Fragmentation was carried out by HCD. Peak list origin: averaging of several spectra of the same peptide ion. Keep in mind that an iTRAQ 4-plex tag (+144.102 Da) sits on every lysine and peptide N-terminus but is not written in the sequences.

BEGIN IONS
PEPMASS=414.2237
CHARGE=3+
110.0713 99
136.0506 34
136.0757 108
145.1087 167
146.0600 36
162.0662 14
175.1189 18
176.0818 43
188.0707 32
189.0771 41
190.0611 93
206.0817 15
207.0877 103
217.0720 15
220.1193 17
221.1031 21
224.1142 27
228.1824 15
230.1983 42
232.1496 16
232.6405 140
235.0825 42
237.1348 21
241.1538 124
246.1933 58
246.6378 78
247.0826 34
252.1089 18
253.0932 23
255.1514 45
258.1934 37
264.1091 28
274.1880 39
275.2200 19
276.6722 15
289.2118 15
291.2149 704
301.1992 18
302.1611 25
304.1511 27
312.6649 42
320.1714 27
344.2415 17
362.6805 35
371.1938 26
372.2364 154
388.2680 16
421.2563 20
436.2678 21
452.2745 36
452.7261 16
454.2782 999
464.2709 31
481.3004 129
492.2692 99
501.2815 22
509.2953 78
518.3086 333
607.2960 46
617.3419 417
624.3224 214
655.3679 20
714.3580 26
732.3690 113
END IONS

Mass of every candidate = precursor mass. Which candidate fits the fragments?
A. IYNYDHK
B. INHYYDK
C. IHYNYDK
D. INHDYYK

Answer: D
Tally of matched b and y ions: 3 for A, 6 for B, 2 for C and 10 for D.

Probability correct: 99%
Peak annotations: 110.07 -> imm(H), 136.08 -> imm(Y), 145.11 -> whole tag, 224.11 -> internal NH-CO, 230.20 -> a1, 246.64 -> b3-NH3++, 252.11 -> internal NH, 253.09 -> internal HD, 255.15 -> b3++, 258.19 -> b1, 274.19 -> y1-NH3, 291.21 -> y1, 304.15 -> b4-NH3++, 312.66 -> b4++, 344.24 -> a2, 372.24 -> b2, 436.27 -> y2-H2O, 454.28 -> y2, 481.30 -> a3, 492.27 -> b3-NH3, 509.30 -> b3, 607.30 -> b4-NH3, 617.34 -> y3, 624.32 -> b4, 714.36 -> y4-H2O, 732.37 -> y4